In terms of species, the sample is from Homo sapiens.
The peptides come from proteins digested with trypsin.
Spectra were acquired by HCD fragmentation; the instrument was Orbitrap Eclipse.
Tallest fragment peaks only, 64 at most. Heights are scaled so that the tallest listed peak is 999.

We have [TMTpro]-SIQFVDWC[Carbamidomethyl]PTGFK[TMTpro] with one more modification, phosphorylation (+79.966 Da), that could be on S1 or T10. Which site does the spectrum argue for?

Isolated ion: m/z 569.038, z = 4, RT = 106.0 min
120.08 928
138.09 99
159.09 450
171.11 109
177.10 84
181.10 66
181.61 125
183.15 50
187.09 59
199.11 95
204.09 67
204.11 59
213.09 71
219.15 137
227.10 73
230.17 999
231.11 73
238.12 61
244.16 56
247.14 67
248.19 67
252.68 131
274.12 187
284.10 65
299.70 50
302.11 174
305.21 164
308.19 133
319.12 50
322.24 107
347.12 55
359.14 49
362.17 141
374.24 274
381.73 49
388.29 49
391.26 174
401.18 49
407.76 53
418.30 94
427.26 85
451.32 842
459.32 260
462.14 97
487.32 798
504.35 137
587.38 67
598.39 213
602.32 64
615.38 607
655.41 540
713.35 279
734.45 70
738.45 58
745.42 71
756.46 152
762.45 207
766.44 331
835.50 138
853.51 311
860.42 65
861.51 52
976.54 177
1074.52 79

The fragment evidence, b3 at 713.35, y4 at 756.46 and y5 at 853.51, agrees with S1 but not with T10. The position is S1, as in [TMTpro]-S[Phospho]IQFVDWC[Carbamidomethyl]PTGFK[TMTpro].

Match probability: 99%
Interpreted peaks:
120.08 imm F
451.32 y1
487.32 b2-H3PO4
615.38 b3-H3PO4
655.41 y3
159.09 imm W
853.51 y5
713.35 b3
598.39 y2
762.45 b4-H3PO4
274.12 int DW-CO
976.54 b6-H3PO4
302.11 int DW
305.21 cleaved tag
756.46 y4
362.17 int FVD
835.50 y5-H2O
219.15 int FV-CO
171.11 int PT-CO
462.14 int DWC[Carbamidomethyl]
199.11 int PT
427.26 y5++
1074.52 b6
247.14 int FV
181.10 int PT-H2O
860.42 b4
738.45 y4-H2O
347.12 int WC[Carbamidomethyl]
861.51 b5-H3PO4
319.12 int WC[Carbamidomethyl]-CO
299.70 y2++
359.14 int C[Carbamidomethyl]PT
401.18 int VDW